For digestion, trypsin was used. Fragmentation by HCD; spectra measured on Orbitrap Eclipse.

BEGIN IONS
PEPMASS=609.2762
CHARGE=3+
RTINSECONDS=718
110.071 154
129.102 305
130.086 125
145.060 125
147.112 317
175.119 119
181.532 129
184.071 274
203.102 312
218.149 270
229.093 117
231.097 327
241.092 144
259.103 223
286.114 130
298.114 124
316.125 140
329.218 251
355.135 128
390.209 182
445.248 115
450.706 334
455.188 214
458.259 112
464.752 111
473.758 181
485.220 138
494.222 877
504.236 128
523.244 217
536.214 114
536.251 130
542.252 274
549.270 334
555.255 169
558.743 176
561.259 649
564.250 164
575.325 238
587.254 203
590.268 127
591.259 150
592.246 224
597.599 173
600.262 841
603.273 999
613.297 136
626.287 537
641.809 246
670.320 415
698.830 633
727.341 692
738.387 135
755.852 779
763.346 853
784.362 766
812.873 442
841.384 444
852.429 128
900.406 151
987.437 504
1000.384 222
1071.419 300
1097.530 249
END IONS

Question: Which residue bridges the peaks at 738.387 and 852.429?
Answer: The observed gap, 114.042, agrees with the residue mass of asparagine (N), 114.043.

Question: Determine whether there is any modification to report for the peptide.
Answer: None to report.

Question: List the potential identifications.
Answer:
1) GSGGGGGGGGQGSTNYGKSQR, 99%

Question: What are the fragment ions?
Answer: 145.060 b2 | 175.119 y1 | 184.071 b3-H2O | 229.093 internal GGGG | 241.092 b4-H2O | 259.103 b4 | 298.114 b5-H2O | 316.125 b5 | 355.135 b6-H2O | 390.209 y3 | 542.252 y18+++ | 549.270 y10++ | 561.259 y19+++ | 575.325 y5 | 590.268 y20+++ | 603.273 prec-H2O+++ | 613.297 y11++ | 641.809 y12++ | 670.320 y13++ | 698.830 y14++ | 727.341 y15++ | 738.387 y6 | 755.852 y16++ | 784.362 y17++ | 812.873 y18++ | 841.384 y19++ | 852.429 y7 | 1097.530 y10